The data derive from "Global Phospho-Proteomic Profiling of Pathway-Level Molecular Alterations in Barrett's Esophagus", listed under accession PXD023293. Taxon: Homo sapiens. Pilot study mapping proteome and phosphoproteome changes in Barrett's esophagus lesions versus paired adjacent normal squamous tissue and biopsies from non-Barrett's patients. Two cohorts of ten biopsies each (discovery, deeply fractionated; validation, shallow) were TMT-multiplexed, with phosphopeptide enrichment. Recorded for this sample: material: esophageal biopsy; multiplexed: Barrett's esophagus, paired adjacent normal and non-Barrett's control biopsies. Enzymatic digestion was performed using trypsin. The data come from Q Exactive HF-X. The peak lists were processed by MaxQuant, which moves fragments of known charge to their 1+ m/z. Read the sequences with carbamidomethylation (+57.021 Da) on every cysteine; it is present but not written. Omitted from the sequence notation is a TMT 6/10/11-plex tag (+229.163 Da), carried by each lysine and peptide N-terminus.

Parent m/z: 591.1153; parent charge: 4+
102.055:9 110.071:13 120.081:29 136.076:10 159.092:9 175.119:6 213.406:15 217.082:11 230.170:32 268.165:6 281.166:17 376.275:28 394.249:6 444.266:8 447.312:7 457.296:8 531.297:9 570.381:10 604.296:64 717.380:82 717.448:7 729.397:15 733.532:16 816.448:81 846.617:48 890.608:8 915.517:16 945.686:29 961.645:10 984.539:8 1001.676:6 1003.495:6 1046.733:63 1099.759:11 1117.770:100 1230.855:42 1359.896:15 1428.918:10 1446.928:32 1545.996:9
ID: CVDLVVSELATVIKK
Est. probability: 0.99
Runners-up: n/a
Formula: C98[13C]12H192N21[15N]3O29S
Monoisotopic mass: 2360.4321 Da
Error: -0.0 ppm
Matched intensity: 77%
Cleavages seen: 12 of 14
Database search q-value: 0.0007
Precursor neutral mass: 2360.432 Da
Interpreted peaks: 102.055 -> E immonium | 217.082 -> SE internal | 230.170 -> intact tag | 376.275 -> y1+ | 604.296 -> b3+ | 717.380 -> b4+ | 733.532 -> y2+ | 816.448 -> b5+ | 846.617 -> y3+ | 915.517 -> b6+ | 945.686 -> y4+ | 984.539 -> b7-H2O+ | 1046.733 -> y5+ | 1099.759 -> y6-H2O+ | 1117.770 -> y6+ | 1230.855 -> y7+ | 1359.896 -> y8+ | 1428.918 -> y9-H2O+ | 1446.928 -> y9+ | 1545.996 -> y10+